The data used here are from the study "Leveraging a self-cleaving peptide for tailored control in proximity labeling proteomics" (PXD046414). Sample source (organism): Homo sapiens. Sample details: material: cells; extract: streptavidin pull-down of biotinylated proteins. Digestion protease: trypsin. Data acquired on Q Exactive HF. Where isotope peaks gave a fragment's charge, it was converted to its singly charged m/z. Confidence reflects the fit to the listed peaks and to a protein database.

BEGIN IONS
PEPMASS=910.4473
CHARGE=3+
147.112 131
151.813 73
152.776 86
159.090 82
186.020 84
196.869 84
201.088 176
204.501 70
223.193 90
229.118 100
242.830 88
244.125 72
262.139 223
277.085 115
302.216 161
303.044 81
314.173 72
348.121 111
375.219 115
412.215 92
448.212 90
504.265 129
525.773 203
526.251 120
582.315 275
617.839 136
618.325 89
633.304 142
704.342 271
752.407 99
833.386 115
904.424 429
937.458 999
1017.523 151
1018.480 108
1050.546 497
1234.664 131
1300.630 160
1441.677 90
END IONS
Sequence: IPSNPLEADILAMAEM(ox)IAEAEELDK
Conf.: possible, 55%
Competing matches: IPSNPLEADILAM(ox)AEMIAEAEELDK (possible, 40%)
The doubt is over which residue is modified.
Taxon: Homo sapiens
Matched peaks under the best match: [(937.458, "b9"), (1050.546, "b10"), (904.424, "y8"), (704.342, "y6"), (262.139, "y2"), (201.088, "EA internal"), (1300.630, "y12-CH4SO"), (633.304, "y5"), (1234.664, "b12"), (147.112, "y1"), (504.265, "y4"), (526.251, "PLEAD internal"), (375.219, "y3"), (277.085, "EM(ox) internal"), (833.386, "y7"), (348.121, "AEM(ox) internal"), (229.118, "DI internal"), (412.215, "b4"), (244.125, "y2-H2O")]